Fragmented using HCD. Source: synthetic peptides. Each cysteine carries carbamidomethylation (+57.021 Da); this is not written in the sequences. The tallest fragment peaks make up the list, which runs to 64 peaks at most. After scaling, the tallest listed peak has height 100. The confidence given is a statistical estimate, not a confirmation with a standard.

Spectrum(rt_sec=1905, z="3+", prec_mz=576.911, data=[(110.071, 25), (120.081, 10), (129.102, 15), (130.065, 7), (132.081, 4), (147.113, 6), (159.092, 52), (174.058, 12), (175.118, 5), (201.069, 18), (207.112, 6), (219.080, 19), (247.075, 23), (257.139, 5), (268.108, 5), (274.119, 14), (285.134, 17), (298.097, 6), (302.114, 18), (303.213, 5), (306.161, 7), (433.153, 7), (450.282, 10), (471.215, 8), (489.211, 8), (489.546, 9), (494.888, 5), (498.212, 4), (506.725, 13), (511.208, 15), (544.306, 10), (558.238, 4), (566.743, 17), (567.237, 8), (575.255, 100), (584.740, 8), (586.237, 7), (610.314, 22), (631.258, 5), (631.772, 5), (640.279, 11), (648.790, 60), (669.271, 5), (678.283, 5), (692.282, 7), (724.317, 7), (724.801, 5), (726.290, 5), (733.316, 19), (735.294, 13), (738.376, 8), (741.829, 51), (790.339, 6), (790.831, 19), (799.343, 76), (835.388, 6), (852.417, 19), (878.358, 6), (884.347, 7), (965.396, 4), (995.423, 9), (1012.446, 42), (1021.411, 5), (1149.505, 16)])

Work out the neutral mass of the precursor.
First m/z − 1.00728, then × 3: 1727.711 Da.

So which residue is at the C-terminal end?
K = lysine.

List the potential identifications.
MDWFHCNQCFRK
Confidence: 0.99
Could also be: n/a

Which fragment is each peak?
575.255 is y8++, 799.343 is y11++, 648.790 is y9++, 159.092 is imm. W, 741.829 is y10++, 1012.446 is y7, 110.071 is imm. H, 247.075 is b2, 610.314 is y4, 790.831 is y11-NH3++, 219.080 is a2, 852.417 is y6, 733.316 is y10-NH3++, 302.114 is internal DW, 566.743 is y8-NH3++, 285.134 is internal FH, 1149.505 is y8, 129.102 is y1-H2O, 274.119 is internal DW-CO, 506.725 is y7++, 640.279 is y9-NH3++, 450.282 is y3, 120.081 is imm. F, 995.423 is y7-NH3, 471.215 is internal WFH, 738.376 is y5, 433.153 is b3, 586.237 is internal DWFH, 790.339 is y11-H2O++, 147.113 is y1, 298.097 is internal HC, 835.388 is y6-NH3, 303.213 is y2, 257.139 is internal FH-CO, 494.888 is y10+++, 498.212 is y7-NH3++